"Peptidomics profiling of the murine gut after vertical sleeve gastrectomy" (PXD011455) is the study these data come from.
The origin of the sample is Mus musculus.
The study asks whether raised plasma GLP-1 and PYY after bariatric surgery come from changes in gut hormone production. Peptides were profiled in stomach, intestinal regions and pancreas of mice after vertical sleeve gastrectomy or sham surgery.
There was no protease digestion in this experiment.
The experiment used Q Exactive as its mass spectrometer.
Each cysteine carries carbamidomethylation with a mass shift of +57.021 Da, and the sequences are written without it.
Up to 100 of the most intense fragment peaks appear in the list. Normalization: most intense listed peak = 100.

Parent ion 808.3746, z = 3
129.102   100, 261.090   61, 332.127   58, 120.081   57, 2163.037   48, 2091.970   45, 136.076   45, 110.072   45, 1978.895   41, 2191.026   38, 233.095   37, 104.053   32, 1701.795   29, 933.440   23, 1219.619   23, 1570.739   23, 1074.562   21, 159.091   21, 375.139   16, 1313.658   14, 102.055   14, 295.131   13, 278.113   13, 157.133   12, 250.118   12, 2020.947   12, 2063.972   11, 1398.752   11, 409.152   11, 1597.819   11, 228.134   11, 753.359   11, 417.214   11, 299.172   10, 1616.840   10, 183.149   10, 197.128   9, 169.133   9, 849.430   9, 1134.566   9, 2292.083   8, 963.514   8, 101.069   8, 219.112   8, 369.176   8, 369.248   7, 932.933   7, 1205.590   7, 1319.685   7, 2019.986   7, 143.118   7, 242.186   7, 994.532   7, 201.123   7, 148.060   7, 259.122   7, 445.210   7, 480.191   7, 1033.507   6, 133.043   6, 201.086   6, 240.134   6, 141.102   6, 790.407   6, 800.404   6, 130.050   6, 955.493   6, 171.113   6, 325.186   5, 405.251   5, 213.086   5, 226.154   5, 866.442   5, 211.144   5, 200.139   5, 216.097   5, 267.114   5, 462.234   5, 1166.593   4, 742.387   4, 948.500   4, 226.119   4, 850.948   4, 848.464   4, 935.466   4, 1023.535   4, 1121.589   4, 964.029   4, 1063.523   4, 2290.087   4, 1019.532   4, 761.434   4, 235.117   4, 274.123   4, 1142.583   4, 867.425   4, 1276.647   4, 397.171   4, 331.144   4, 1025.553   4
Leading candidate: MEAINYMAADGDFKIKCVAFE
Match probability: 99%
PTMs: only the fixed ones
Formula: C107H163N25O33S3
Calculated monoisotopic mass: 2422.1007 Da
Precursor mass error: +0.5 ppm
Cleavages seen: 13 of 20
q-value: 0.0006
From protein: Galectin-1 (Lgals1, P16045)
Position in protein: 115-135
Residues the ladder does not order: A8-D10, G11-F13, K16-A19
Peaks accounted for:
102.055 imm. E
104.053 imm. M
120.081 imm. F
130.050 y1-18
133.043 imm. C(cam)
136.076 imm. Y
143.118 int(VA-28)
148.060 y1
171.113 int(VA)
200.139 int(IN-28)
201.086 int(EA)
219.112 int(AF)
228.134 int(IN)
233.095 a2
242.186 int(KI)
250.118 int(NY-28)
261.090 b2
274.123 int(MAA)
278.113 int(NY)
295.131 y2
299.172 int(AIN)
331.144 int(CVA)
332.127 b3
409.152 int(NYM)
417.214 a4
445.210 b4
462.234 int(AINY)
480.191 int(NYMA)
753.359 y6
866.442 y7
932.933 y16^2
994.532 y8
1313.658 y11
1570.739 y14
1701.795 y15
1978.895 y17
2091.970 y18
2163.037 y19
2292.083 y20